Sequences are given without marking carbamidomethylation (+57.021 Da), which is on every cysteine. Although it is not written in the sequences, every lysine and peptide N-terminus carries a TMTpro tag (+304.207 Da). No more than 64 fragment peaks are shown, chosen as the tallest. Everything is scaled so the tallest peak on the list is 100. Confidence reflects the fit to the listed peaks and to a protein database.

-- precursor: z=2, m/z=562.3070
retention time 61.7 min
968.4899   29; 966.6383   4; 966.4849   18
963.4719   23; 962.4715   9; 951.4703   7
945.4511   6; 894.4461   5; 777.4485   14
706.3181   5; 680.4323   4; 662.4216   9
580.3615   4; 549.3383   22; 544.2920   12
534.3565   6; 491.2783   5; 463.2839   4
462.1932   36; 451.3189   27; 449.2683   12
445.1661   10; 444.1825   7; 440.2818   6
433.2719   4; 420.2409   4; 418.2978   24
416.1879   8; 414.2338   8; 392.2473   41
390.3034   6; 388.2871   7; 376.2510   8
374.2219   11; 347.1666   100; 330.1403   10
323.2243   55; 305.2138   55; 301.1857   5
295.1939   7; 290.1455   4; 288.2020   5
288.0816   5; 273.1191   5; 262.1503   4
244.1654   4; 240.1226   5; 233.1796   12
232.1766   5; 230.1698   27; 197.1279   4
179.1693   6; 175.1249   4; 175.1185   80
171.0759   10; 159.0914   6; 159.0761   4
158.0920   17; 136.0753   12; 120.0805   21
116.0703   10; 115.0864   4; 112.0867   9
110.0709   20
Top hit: LMLDGDR - 99%
PTMs: only the fixed ones | Molecular formula: C41[13C]7H83N11[15N]2O15S | Calculated monoisotopic mass: 1122.6028 Da | Explained intensity: 46% | Backbone bonds with an ion: 6 of 6 | Protein match: Plastin-3 (PLS3, P13797) | Position in protein: 60-66 | Organism: Homo sapiens | Observed mass: 1122.599 Da
Interpreted peaks: imm(R-NH3) = 112.0867; y1-NH3 = 158.0920; y1 = 175.1185; y2-NH3 = 273.1191; int. DGD = 288.0816; y2 = 290.1455; whole tag = 305.2138; y3-NH3 = 330.1403; y3 = 347.1666; a1 = 390.3034; b1 = 418.2978; y4-H2O = 444.1825; y4-NH3 = 445.1661; y4 = 462.1932; b2 = 549.3383; b3 = 662.4216; y6 = 706.3181; b4 = 777.4485

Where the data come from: The sample was taken from Homo sapiens. The proteins had been digested by trypsin. Run on Orbitrap Exploris 480, fragmented with HCD.